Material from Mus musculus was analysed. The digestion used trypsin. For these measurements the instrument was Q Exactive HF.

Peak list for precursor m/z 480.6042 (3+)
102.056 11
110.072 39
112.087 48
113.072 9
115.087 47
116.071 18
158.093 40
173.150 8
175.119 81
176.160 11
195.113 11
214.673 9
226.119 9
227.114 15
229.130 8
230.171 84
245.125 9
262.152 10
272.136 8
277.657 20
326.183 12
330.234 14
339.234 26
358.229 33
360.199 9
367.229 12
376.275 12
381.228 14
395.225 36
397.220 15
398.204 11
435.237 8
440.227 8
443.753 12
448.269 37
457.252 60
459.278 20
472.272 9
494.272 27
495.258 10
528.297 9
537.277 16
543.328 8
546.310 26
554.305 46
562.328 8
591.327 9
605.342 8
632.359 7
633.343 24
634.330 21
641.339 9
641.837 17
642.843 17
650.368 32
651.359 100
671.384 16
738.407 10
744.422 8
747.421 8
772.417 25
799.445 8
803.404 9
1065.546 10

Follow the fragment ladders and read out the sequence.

At charge 3+, a precursor m/z of 480.6042 gives a neutral mass of 1438.791 Da.

y-ion ladder, read starting at the C-terminus, from H2O plus a proton (19.018):
y1 175.119: +156.101 = R
y? 360.199: +185.080 = tentatively A + N, or G + Q, order unknown
y? 457.252: +97.053 = P
y? 554.305: +97.053 = P
y? 651.359: +97.054 = P
Final y -> MH+: 788.44 = residues left unassigned

Start at 1.007 (a proton) and follow the b series from the N-terminus:
b1 358.229: +357.222 = Q with the terminal +229.16
b2 459.278: +101.049 = T
b3 546.310: +87.032 = S
b4 633.343: +87.033 = S

Given the precursor mass, the b ion at 633.343 and the y ion at 651.359 break bonds that are 156.10 apart: R

Putting the steps together: (+229.16)-QTSSRPPP[185.080]R. This is not a full sequence.

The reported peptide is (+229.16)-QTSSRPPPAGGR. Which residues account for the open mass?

185.080 = AGG (calculated 185.080)
The whole peptide comes to 1438.784 Da, against 1438.791 measured.

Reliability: 99%
Peak annotations: y7 at 651.359, cleaved tag at 230.171, y1 at 175.119, y5 at 457.252, imm(R-17) at 112.087, y6 at 554.305, y1-17 at 158.093, int. RPPP at 448.269, b5(2+) at 395.225, b1 at 358.229, b3 at 546.310, b5-17 at 772.417, b4 at 633.343, y7-17 at 634.330, y6(2+) at 277.657, b2 at 459.278, y6-17 at 537.277, a1 at 330.234, y7(2+) at 326.183, b6(2+) at 443.753, int. PP at 195.113, y11-17 at 1065.546, int. PAG at 226.119, y4 at 360.199, b3-18 at 528.297, b6-17(2+) at 435.237, a4 at 605.342, y3-17 at 272.136, y5-17 at 440.227, y5(2+) at 229.130